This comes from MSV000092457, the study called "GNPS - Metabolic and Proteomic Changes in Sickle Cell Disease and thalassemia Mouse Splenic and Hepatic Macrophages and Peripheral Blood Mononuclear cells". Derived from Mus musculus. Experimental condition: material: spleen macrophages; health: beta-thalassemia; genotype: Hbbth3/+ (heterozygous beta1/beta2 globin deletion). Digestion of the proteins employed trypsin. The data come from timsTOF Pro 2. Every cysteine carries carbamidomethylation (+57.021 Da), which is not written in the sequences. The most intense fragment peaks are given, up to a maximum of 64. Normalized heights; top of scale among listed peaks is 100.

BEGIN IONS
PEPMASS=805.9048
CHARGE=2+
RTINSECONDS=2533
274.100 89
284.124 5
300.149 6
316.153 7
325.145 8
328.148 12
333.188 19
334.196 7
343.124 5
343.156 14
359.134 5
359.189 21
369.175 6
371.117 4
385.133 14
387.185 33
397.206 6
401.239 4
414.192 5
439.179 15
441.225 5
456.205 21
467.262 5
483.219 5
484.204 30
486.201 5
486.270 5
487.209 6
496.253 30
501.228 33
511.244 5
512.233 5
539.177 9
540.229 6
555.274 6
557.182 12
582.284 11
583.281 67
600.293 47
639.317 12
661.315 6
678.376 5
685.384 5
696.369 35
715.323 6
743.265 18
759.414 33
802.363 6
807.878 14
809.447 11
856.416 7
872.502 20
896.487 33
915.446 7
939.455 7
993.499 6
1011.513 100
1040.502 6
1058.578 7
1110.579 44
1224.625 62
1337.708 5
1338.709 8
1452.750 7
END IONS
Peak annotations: 274.10 is b(3) | 333.19 is y(2) | 359.19 is a(4) | 369.18 is b(4)-H2O | 387.19 is b(4) | 401.24 is int. SIIS | 483.22 is b(5)-H2O | 484.20 is b(5)-NH3 | 496.25 is y(3) | 501.23 is b(5) | 582.28 is b(6)-H2O | 583.28 is y(4) | 600.29 is b(6) | 696.37 is y(5) | 715.32 is b(7) | 802.36 is b(8) | 809.45 is y(6) | 896.49 is y(7) | 915.45 is b(9) | 993.50 is y(8)-H2O | 1011.51 is y(8) | 1110.58 is y(9) | 1224.63 is y(10) | 1337.71 is y(11) | 1452.75 is y(12)
Match: SADLNVDSIISYWK (prob. 0.99)
Mods: none
Molecular formula: C73H111N17O24
Calculated mass: 1609.7988 Da
Mass error: -2.3 ppm
Intensity explained: 67%
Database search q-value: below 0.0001
Protein: Chitinase-like protein 3 (Chil3, O35744)
Position in protein: 238-251
Protein's organism: Mus musculus
Precursor neutral mass: 1609.795 Da
Residues whose order the peaks leave open: S1-A2, W13-K14